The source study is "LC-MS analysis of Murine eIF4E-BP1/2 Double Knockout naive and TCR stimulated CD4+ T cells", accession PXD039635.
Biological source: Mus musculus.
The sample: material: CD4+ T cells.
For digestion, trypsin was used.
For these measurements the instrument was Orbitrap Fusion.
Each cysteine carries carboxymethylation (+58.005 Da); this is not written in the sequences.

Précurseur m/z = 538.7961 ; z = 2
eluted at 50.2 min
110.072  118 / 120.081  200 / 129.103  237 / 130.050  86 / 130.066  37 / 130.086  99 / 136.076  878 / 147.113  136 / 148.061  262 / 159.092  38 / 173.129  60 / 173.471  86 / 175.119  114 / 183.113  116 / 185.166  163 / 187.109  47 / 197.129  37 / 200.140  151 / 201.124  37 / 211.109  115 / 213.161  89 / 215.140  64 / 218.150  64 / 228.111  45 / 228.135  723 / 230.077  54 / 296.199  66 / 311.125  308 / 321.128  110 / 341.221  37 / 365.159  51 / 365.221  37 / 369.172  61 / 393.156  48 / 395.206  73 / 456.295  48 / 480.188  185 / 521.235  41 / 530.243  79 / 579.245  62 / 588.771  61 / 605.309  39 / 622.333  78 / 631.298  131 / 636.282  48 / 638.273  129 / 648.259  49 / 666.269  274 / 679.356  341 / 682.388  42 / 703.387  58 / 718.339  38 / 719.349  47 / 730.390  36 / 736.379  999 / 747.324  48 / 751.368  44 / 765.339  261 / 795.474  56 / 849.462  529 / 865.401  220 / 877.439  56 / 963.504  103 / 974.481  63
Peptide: LNIGGGGLGYR
Conf.: 0.99
Also possible: -
Modified residues: none
Molecular formula: C47H77N15O14
Theoretical neutral mass: 1075.5774 Da
Precursor mass error: +0.2 ppm
Matched intensity: 47%
Source protein: ATP-dependent RNA helicase DDX42 (Ddx42, Q810A7)
Residues the ladder does not order: G6-L8, G9-Y10
Assigned peaks: y_1 +R 175.119 | y_3 +GY 395.206 | y_6 +GGL 622.333 | y_7 +G 679.356 | y_8 +G 736.379 | y_9 +I 849.462 | y_10 +N 963.504 | b_2 +LN 228.135 | b_3 +I 341.221 | b_8 682.388 | y_6-NH3 605.309 | y_8-NH3 719.349 | b_2-NH3 211.109 | a_2 200.140 | immonium Y 136.076